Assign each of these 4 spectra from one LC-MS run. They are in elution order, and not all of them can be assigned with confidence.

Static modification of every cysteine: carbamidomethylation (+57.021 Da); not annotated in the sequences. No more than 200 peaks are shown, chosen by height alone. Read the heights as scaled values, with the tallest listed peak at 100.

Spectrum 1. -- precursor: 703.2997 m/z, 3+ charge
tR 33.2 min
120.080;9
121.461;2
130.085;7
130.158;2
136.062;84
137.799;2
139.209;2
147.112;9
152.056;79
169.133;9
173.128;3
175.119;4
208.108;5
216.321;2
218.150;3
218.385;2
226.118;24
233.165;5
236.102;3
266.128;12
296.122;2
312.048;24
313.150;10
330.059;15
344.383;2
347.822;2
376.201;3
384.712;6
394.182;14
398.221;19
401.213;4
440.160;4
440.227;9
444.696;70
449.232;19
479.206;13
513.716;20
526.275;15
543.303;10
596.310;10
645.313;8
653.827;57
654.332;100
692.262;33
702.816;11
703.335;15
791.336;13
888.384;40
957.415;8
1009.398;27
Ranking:
1. FIHQQPQSSS[Phospho]PVY[Phospho]GSSAK [probable]
2. FIHQQPQS[Phospho]SSPVY[Phospho]GSSAK [unlikely]
Modified residues: phosphorylation on S10 and phosphorylation on Y13
Monoisotopic mass: 2106.8813 Da
Order not fixed by the main ion series: F1-H3, S8-S10, G14-S16
Matched peaks (best match):
b5 654.332
y8++ 444.696
y8 888.384
y6 692.262
internal QP 226.118
b3 398.221
y5 449.232
b4 526.275
internal HQQ 394.182
y7 791.336
y9-H3PO4++ 479.206
internal PQS 313.150
b7++ 440.227
imm(F) 120.080
y1 147.112
y9-H3PO4 957.415
y1-NH3 130.085
a2 233.165
internal PVY[Phospho] 440.160
y2 218.150
b6++ 376.201

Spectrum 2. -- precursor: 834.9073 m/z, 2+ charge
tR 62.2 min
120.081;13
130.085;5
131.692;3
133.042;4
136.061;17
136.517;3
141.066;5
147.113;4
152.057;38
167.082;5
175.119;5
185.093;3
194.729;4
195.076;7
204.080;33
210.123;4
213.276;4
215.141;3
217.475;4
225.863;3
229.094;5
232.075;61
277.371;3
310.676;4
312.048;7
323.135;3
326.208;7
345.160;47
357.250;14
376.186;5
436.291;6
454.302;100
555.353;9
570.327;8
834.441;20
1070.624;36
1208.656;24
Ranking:
1. CALSS[Phospho]PSLAFTPPIK [probable]
Modified residues: phosphorylation on S5
Monoisotopic mass: 1667.7994 Da
Order not fixed by the main ion series: C1-A2, S4-S5, P6-F10, P13-I14
Matched peaks:
y4 454.302
b2 232.075
b3 345.160
y10 1070.624
a2 204.080
y3 357.250
imm(F) 120.081
y5 555.353
y11-H3PO4++ 570.327
y4-H2O 436.291
internal PS-H2O 167.082
y1-NH3 130.085
y1 147.113
a1 133.042
internal PS 185.093

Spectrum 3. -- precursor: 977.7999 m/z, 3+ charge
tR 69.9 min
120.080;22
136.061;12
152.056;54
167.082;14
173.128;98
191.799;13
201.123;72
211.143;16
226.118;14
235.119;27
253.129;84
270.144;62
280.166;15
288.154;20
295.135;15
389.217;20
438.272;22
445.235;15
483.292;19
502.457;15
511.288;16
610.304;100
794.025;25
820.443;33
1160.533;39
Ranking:
1. SLSFPILNPALSQPSQPS[Phospho]S[Phospho]PLPGSHGR [unlikely]
2. SLSFPILNPALSQPS[Phospho]QPSS[Phospho]PLPGSHGR [unlikely]
3. SLSFPILNPALS[Phospho]QPSQPSS[Phospho]PLPGSHGR [unlikely]
Matched peaks (best match):
y6 610.304
a2 173.128
b2 201.123
b3-H2O 270.144
y8 820.443
internal PILN 438.272
imm(F) 120.080
b3 288.154
internal PI 211.143
y9-H3PO4++ 445.235
internal QP 226.118

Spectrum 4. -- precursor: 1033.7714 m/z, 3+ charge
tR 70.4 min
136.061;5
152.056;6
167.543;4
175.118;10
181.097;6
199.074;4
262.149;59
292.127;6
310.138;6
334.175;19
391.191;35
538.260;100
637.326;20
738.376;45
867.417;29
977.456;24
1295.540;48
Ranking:
1. YGLLANTEDPTEMASLDS[Phospho]DEETVFESR [probable]
Modified residues: phosphorylation on S18
Monoisotopic mass: 3098.2951 Da
Order not fixed by the main ion series: Y1-L3, L4-D9, P10-E20
Matched peaks:
y4 538.260
y2 262.149
y11-H3PO4 1295.540
y6 738.376
y3 391.191
y7 867.417
b9 977.456
y5 637.326
b3 334.175
y1 175.118

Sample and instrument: Taxonomy: Homo sapiens. Proteomic and phosphoproteomic profiling of a panel of AML, esophageal and hepatocellular carcinoma cell lines, each grown in three independent cultures, to train a machine learning model that ranks anti-cancer drugs by efficacy. Runs are basal profiles without drug treatment. Sample conditions: material: cancer cell line. Cleaved with trypsin. The instrument in this experiment was Q Exactive Plus.